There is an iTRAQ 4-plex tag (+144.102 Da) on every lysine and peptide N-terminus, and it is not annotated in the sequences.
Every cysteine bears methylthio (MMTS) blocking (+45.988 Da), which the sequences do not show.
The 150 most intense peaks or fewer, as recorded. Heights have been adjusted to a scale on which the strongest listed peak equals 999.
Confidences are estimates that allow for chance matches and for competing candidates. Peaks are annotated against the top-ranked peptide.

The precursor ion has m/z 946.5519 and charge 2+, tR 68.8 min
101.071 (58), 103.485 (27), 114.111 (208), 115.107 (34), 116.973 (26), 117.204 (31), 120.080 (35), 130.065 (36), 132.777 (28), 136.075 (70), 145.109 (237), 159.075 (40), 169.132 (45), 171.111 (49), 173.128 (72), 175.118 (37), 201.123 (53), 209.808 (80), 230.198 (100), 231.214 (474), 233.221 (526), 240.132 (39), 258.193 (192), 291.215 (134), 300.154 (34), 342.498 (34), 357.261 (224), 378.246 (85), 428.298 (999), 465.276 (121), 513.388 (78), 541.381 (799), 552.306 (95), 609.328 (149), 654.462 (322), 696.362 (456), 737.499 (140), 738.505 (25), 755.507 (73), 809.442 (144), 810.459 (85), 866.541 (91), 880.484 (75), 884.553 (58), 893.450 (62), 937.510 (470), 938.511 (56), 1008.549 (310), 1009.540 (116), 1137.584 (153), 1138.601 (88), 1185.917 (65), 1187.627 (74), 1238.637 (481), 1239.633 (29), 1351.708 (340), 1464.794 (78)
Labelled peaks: y1 +K = 291.215; y2 +S = 378.246; y3 +S = 465.276; y4 +S = 552.306; y5 +G = 609.328; y6 +S = 696.362; y7 +I = 809.442; y8 +A = 880.484; y9 +G = 937.510; y10 +A = 1008.549; y11 +E = 1137.584; y12 +T = 1238.637; y13 +L = 1351.708; y14 +L = 1464.794; b1 +L = 258.193; b2 +V = 357.261; b3 +A = 428.298; b4 +L = 541.381; b5 +L = 654.462; b6 +T = 755.507; b7 +E = 884.553; b6-H2O = 737.499; b7-H2O = 866.541; a1 = 230.198; a4 = 513.388; int. VA = 171.111; int. IS-CO = 173.128; int. IS = 201.123; intact tag = 145.109; reporter = 114.111; reporter = 115.107; b6-H2O isotope = 738.505; y9 isotope = 938.511; y12 isotope = 1239.633
Matches:
- LVALLTEAGAISGSSSK, probability 0.99
Modified residues: only the fixed ones
Mass error: +1.2 ppm
Explained intensity: 77%
Precursor neutral mass: 1891.089 Da
Order not shown by the fragments: none

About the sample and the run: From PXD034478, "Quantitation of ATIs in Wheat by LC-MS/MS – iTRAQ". Species listed for the study: Triticum aestivum and Triticum turgidum subsp. durum. Flour extracted with 50% 1-propanol/Tris/DTT (total extractable protein), acetone precipitation, trypsin digestion, iTRAQ 4-plex labelling, high-pH RP fractionation into 12 fractions, nanoLC on PepMap C18 with Q Exactive HF DDA. Sample details: material: wholemeal flour (grain); extract: total extractable protein (50% 1-propanol, Tris-HCl, DTT), tryptic peptides; itraq mix: control cultivar (114, 116) and ATI-silenced line (115, 117). enzyme=trypsin. Measured on Q Exactive HF.